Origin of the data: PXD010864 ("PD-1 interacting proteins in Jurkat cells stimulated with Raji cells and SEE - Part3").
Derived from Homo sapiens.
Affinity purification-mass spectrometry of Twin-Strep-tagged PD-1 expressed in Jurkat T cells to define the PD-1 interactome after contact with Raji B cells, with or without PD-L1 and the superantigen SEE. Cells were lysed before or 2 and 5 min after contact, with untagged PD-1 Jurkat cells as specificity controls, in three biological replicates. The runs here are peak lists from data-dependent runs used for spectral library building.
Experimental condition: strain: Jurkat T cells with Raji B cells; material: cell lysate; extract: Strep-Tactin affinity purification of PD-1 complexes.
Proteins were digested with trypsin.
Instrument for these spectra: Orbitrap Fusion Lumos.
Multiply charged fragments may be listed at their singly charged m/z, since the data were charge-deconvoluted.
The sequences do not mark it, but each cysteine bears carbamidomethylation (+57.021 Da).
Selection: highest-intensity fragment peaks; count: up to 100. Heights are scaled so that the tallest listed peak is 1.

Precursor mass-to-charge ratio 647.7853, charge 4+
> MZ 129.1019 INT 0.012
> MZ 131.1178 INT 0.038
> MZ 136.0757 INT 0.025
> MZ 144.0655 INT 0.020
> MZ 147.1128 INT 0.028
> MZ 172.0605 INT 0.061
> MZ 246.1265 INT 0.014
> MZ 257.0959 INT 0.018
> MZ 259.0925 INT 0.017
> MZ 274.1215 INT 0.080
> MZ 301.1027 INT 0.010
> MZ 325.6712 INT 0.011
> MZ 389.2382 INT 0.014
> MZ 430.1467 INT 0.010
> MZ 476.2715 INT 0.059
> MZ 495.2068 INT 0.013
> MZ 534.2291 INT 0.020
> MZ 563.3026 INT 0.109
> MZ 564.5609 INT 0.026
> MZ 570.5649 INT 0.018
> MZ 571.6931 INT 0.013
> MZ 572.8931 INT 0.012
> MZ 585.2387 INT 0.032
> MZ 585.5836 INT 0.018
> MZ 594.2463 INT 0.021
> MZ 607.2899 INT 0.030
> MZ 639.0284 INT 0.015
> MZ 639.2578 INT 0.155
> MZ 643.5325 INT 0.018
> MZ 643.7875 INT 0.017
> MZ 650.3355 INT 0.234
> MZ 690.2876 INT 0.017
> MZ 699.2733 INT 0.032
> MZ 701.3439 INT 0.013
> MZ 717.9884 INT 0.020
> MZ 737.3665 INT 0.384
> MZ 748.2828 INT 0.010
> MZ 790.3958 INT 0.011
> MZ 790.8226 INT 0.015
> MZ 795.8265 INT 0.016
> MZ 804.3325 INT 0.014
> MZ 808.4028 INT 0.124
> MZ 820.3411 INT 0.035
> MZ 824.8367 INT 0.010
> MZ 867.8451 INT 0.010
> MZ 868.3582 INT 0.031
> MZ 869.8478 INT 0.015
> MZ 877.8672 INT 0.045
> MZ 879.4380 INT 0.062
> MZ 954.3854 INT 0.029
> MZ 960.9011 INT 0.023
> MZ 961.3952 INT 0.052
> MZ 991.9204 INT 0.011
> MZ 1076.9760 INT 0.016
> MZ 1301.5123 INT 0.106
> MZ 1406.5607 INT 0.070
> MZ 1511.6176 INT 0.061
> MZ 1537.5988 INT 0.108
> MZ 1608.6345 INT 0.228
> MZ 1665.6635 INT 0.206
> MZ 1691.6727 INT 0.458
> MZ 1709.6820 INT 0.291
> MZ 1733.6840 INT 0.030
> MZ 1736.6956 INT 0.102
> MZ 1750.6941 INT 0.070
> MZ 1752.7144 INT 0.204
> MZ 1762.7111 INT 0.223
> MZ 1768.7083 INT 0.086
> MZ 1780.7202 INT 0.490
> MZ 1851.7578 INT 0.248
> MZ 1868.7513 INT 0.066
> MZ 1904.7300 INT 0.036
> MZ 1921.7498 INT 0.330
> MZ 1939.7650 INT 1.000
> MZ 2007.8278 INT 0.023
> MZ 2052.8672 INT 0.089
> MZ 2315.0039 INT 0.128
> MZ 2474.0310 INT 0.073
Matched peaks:
147.11 → y1
389.24 → y3
476.27 → y4
563.30 → y5
650.34 → y6
325.67 → y6 2+
737.37 → y7
808.40 → y8
879.44 → y9
1868.75 → y17
2052.87 → y19
2315.00 → y21
274.12 → b2
607.29 → b5
1406.56 → b11
1537.60 → b12
1608.63 → b13
1709.68 → b14
1780.72 → b15
1851.76 → b16
129.10 → y1-H2O
790.40 → y8-H2O
1691.67 → b14-H2O
1762.71 → b15-H2O
1921.75 → b17-NH3
2007.83 → b18-H2O
246.13 → a2
1752.71 → a15
643.53 → prec-NH3 4+
136.08 → immonium Y
643.79 → prec-NH3 4+ M+1
Peptide matches:
  LCYVALDFEQEMATAASSSSLEK plus a calcium ion in place of two protons (+37.947 Da), site not determined | 90%